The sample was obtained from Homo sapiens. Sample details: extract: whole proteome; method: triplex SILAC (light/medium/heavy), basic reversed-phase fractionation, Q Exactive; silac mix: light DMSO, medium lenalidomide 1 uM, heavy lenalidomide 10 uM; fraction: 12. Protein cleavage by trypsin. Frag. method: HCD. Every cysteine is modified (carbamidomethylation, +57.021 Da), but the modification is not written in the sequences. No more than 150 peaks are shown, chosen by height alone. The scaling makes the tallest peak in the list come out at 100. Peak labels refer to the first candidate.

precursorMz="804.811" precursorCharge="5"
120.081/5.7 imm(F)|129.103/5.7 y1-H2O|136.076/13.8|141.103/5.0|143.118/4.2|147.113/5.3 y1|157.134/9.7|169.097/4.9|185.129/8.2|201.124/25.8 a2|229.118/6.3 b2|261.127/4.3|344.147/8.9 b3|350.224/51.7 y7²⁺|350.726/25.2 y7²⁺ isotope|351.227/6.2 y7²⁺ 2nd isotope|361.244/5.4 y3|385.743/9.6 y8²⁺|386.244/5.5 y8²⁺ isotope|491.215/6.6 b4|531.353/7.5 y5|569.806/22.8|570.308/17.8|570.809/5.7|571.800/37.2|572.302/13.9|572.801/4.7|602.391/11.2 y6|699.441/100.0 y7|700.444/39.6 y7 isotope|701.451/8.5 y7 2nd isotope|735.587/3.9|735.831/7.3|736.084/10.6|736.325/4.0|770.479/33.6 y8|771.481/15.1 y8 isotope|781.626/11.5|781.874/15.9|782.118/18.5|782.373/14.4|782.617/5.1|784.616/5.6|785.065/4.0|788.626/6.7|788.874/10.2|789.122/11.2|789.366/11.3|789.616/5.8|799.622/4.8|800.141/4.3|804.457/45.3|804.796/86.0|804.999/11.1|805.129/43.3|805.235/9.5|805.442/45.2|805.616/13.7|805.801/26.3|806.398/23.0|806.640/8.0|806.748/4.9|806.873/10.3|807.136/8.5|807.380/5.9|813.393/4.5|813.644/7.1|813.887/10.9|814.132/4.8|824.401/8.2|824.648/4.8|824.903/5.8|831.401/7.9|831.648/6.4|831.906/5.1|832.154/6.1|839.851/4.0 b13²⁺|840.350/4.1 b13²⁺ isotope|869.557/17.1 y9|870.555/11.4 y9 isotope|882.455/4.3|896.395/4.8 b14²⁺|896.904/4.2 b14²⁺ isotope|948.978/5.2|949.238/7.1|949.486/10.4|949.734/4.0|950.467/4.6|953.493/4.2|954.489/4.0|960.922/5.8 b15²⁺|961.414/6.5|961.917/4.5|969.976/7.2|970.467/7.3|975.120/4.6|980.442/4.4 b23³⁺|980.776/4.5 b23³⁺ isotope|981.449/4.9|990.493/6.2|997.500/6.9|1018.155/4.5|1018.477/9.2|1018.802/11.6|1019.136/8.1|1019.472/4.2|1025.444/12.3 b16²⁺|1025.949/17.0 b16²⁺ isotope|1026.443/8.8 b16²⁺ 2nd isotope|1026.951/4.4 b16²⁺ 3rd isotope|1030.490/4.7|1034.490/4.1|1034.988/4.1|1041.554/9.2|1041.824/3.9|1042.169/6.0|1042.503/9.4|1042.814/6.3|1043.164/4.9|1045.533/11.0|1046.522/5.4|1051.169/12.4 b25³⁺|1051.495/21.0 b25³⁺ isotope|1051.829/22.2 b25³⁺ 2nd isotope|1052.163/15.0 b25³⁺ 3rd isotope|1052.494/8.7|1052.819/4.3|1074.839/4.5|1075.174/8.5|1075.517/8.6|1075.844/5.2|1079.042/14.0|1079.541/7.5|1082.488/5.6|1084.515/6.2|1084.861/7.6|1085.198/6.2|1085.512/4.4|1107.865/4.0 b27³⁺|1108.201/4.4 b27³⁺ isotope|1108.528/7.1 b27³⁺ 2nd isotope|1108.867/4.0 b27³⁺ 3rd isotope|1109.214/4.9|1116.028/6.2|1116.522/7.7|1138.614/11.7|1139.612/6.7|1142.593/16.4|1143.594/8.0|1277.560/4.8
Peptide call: DIDFLKEEEHDCFLEEIM[Oxidation]TKREDLVVAPAGITLK (confidence 0.99)
Molecular formula: C177H283N43O59S2
Matched intensity: 35%
Backbone bonds with an ion: 15 of 33
Organism: Homo sapiens
Neutral mass: 4019.019 Da
Order not shown by the fragments: D1-I2, L5-F13, I17-D23, L24-V25, G30-I31, T32-L33